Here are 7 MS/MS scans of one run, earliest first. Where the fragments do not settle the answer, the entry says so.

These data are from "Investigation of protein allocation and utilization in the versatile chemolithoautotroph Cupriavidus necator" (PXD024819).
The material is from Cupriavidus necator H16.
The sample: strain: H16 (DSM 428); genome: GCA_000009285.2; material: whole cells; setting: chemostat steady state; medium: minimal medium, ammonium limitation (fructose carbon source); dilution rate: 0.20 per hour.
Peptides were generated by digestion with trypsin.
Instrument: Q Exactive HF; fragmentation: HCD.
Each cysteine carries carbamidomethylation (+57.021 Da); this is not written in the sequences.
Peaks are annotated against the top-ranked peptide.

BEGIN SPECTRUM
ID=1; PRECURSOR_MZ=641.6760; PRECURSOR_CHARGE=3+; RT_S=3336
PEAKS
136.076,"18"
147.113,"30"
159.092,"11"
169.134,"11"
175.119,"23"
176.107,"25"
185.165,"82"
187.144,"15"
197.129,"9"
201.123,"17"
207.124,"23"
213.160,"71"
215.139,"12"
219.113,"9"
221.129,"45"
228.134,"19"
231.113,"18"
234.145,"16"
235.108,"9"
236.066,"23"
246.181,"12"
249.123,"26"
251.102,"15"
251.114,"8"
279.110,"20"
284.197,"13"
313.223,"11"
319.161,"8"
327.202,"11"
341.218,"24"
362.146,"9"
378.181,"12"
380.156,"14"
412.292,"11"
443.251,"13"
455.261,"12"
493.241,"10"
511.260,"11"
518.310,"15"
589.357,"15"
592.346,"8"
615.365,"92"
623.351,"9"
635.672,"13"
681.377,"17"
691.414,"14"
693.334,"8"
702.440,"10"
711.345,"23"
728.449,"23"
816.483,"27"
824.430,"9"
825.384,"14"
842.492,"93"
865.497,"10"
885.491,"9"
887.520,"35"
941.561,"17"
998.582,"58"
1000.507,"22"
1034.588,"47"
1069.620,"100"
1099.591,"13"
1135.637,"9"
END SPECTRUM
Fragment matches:
147.113	y1
246.181	y2
251.114	a2
279.110	b2
362.146	b3-H2O
380.156	b3
443.251	y8++
493.241	b4
592.346	y5
635.672	precursor-H2O+++
691.414	y6
693.334	b6-H2O
711.345	b6
824.430	b7
885.491	y8
1099.591	y10
Peptide call: [Delta:H(2)C(2)]-DHTLFALVDGHVQFAVK
Confidence: fair

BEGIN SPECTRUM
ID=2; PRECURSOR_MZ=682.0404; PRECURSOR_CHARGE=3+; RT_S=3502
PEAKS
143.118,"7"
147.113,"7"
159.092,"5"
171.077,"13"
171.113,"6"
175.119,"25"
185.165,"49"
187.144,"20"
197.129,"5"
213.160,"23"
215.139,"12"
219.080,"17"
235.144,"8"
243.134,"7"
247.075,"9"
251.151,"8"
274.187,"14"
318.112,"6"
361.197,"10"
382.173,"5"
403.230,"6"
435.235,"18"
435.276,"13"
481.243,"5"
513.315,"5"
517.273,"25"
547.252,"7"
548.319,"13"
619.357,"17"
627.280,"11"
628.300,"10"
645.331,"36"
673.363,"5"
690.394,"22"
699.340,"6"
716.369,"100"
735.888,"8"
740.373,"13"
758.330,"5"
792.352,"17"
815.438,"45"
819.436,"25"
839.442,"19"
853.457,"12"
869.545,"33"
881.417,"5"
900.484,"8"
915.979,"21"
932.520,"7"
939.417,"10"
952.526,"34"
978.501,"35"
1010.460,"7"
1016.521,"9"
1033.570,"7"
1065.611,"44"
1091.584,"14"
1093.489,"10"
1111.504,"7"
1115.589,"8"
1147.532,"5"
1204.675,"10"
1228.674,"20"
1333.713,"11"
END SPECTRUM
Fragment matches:
143.118	int VA-CO
171.113	int VA
175.119	y1
185.165	a2
213.160	b2
215.139	int EL-CO
243.134	int EL
274.187	y2
403.230	y3
481.243	y8-NH3++
517.273	y4
628.300	y5-NH3
645.331	y5
699.340	y6-NH3
716.369	y6
735.888	y12++
815.438	y7
839.442	b7
915.979	y15++
952.526	b8
978.501	y8
1065.611	b9
1091.584	y9
1204.675	y10
1228.674	b10
1333.713	y11
Peptide call: IVFNVHELLYVAQNEVR selected as M+1
Confidence: firm
Mods: none
Protein's organism: Cupriavidus necator
Residues the ladder does not order: I1-V2, F3-V5

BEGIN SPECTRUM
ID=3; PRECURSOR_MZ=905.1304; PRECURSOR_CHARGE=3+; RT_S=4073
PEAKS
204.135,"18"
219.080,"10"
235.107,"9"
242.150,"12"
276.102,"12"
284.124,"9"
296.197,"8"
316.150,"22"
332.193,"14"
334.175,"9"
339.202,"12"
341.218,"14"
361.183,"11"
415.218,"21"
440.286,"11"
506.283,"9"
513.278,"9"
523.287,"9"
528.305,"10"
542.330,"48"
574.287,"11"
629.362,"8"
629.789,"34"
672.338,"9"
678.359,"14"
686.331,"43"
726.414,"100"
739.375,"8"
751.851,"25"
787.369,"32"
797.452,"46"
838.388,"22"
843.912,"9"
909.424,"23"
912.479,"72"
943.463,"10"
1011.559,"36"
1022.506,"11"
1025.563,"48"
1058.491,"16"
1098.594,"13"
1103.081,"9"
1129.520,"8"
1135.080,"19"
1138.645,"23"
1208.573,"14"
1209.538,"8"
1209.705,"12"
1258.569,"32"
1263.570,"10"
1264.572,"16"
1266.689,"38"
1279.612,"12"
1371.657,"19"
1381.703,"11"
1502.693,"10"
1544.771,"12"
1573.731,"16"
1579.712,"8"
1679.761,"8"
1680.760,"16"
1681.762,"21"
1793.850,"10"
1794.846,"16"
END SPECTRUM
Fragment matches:
204.135	y2
242.150	int LQ
284.124	int PEG
332.193	y3
339.202	int PLQ
361.183	b7-H2O++
513.278	b5
523.287	int PSPLQ
542.330	y5
629.362	y6
629.789	b12++
686.331	b13++
726.414	y7
739.375	b7
751.851	b14++
787.369	b15++
797.452	y8
843.912	b16++
912.479	y9
943.463	b9
1025.563	y10
1058.491	b10
1129.520	b11
1138.645	y11
1258.569	b12
1371.657	b13
1502.693	b14
1573.731	b15
Peptide call: ADGRLPEGFDAELMALLDAPSPLQGK selected as M+2
Confidence: firm
Mods: none
Protein's organism: Cupriavidus necator
Residues the ladder does not order: A1-L5, P6-E7, G8-F9, P22-L23, G25-K26

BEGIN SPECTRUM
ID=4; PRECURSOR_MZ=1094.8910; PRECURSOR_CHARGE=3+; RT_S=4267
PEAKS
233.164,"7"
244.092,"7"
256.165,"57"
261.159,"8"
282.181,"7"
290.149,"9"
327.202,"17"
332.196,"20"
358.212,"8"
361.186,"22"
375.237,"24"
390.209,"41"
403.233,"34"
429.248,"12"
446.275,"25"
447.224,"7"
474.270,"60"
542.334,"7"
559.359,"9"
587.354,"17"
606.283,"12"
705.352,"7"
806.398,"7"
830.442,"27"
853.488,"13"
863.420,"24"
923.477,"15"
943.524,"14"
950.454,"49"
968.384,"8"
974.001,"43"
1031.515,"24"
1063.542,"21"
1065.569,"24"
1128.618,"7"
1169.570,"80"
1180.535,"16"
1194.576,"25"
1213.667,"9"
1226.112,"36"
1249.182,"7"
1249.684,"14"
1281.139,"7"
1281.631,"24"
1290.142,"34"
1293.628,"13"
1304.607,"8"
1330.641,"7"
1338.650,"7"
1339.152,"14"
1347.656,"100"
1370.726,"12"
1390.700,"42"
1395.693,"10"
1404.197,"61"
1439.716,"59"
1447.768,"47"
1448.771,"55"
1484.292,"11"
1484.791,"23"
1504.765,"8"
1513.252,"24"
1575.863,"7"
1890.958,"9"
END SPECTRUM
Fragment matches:
233.164	int LF-CO
244.092	int DQ
256.165	b3
261.159	int LF
332.196	int ALF
375.237	a4
390.209	y4
403.233	b4
446.275	a5
447.224	int FAID
474.270	b5
559.359	a6
587.354	b6
606.283	y6
705.352	y7
806.398	y8
830.442	b8
863.420	y9
923.477	y18++
943.524	b9
950.454	y10
974.001	y19++
1031.515	y20++
1063.542	y11
1169.570	y22++
1194.576	y12
1226.112	y23++
1281.139	y24-H2O++
1281.631	y24-NH3++
1290.142	y24++
1338.650	y25-H2O++
1339.152	y25-NH3++
1347.656	y25++
1390.700	y14
1395.693	y26-NH3++
1404.197	y26++
1439.716	y27++
1513.252	y28++
1890.958	b17
Peptide call: AALFAIDQLFEDTGERLPVMISGTVTDASGR selected as M+2
Confidence: firm
Mods: none
Residues the ladder does not order: A1-L3, F10-E11, G14-L17, P18-V19, T26-D27, A28-R31

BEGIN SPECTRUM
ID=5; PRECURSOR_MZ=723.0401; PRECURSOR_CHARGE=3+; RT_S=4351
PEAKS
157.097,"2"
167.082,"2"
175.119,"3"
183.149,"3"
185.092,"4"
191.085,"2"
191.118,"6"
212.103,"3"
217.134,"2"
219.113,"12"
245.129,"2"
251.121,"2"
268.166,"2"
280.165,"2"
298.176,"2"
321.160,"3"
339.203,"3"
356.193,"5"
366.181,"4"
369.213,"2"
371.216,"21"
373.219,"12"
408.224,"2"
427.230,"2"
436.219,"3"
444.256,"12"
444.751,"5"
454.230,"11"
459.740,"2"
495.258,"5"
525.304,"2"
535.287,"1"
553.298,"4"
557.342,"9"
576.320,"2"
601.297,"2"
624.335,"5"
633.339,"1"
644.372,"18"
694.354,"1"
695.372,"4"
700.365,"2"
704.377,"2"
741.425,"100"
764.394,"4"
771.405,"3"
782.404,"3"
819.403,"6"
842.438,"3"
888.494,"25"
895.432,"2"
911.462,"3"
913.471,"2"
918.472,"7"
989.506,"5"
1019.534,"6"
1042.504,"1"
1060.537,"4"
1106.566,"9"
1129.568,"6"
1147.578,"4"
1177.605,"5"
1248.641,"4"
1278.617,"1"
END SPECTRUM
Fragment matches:
157.097	int PS-CO
167.082	int PS-H2O
175.119	y1
185.092	int PS
191.118	a2
217.134	int FP-CO
219.113	b2
245.129	int FP
268.166	int PLG
280.165	int PSL-H2O
298.176	int PSL
339.203	int PLGA
356.193	y3-NH3
366.181	b3
369.213	int PSLA
371.216	y7++
373.219	y3
427.230	y4-NH3
444.256	y4
444.751	y8++
454.230	int PLGAD
553.298	int PLGADV
557.342	y5
576.320	b5
633.339	b6
644.372	y6
704.377	b7
741.425	y7
819.403	b8
888.494	y8
918.472	b9
989.506	b10
1019.534	y9
1060.537	b11
1106.566	y10
1129.568	b12-H2O
1147.578	b12
1177.605	y11
1248.641	y12
1278.617	b13
Peptide call: FAFPLGADVAASMFPSLAPTR selected as M+1
Confidence: firm
Mods: none
Protein's organism: Cupriavidus necator
Residues the ladder does not order: F1-A2, P4-L5, P19-T20

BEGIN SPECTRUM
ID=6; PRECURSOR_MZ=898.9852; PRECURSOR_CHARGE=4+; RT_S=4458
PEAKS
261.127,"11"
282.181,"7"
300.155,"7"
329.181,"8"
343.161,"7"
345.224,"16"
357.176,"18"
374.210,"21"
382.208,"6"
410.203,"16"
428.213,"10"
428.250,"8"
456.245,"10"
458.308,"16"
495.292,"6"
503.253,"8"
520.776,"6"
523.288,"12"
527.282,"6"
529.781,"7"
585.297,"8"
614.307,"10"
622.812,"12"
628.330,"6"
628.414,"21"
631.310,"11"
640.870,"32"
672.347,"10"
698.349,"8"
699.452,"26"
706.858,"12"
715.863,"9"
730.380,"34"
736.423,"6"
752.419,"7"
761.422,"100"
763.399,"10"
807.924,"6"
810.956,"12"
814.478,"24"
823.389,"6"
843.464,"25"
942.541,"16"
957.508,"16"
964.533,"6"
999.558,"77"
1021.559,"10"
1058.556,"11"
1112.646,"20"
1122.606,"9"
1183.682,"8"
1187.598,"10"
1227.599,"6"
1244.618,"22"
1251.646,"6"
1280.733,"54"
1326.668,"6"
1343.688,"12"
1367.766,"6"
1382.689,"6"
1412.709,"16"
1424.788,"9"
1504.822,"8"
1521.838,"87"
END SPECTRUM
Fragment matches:
261.127	b2
282.181	int PAL
300.155	int ALD
329.181	int LNT
345.224	y3
357.176	int EQV
374.210	b3
410.203	int PGSPA
428.250	int VLNT
458.308	y4
503.253	b4
523.288	int PGSPAL
628.414	y6
631.310	b5
640.870	y13++
699.452	y7
730.380	b6
752.419	y16-H2O++
761.422	y16++
810.956	y17++
814.478	y8
843.464	b7
942.541	y9
957.508	b8
999.558	y10
1058.556	b9
1112.646	y11
1183.682	y12
1187.598	b10
1227.599	b11-NH3
1244.618	b11
1280.733	y13
1326.668	b12-NH3
1343.688	b12
1367.766	y14
1412.709	b13-H2O
1424.788	y15
1504.822	y16-NH3
1521.838	y16
Peptide call: M[Oxidation]LIEQVLNTEGVSLAGALDVPGSPALGQDAGLLLGR selected as M+2
Confidence: firm
Mods: oxidation on M1
Protein's organism: Cupriavidus necator
Residues the ladder does not order: M1-L2, S13-D19, G31-L32, L34-R36

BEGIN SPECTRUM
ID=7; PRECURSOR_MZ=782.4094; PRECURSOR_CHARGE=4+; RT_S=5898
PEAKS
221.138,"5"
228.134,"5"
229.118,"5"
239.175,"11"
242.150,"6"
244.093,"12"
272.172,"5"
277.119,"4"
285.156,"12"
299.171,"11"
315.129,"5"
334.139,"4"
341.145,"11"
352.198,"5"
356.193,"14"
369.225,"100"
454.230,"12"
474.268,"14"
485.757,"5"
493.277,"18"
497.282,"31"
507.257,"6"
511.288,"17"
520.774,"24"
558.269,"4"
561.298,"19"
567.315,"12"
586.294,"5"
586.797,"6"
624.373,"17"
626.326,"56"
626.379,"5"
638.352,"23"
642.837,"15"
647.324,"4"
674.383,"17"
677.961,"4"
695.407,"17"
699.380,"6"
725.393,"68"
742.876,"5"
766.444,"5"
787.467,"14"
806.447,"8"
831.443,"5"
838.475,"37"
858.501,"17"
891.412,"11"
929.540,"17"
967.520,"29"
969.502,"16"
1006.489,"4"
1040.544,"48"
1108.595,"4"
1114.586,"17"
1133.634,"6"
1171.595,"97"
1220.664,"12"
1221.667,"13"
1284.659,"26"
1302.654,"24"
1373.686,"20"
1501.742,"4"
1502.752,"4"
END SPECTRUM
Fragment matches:
228.134	int VQ
229.118	int DL
242.150	int LAG
272.172	y2
277.119	int FE
285.156	int GVQ
299.171	int VQA
334.139	int GFE
341.145	b4
352.198	y3-NH3
356.193	int AGVQ
369.225	y3
454.230	b5
497.282	y4
567.315	b6
626.326	y5
638.352	b7
647.324	int PAYAML
725.393	y6
806.447	b9
838.475	y7
967.520	y8
969.502	b10
1040.544	b11
1114.586	y9
1171.595	b12
1284.659	b13
1302.654	y11
1373.686	y12
1501.742	y13
1502.752	y13 isotope
Peptide call: GPADLLAPAYAMLLAGVQAMGFEIVEQPPR selected as M+1
Confidence: firm
Mods: none
Protein's organism: Cupriavidus necator
Residues the ladder does not order: G1-D4, P8-A9, L14-V17, M20-G21, P29-R30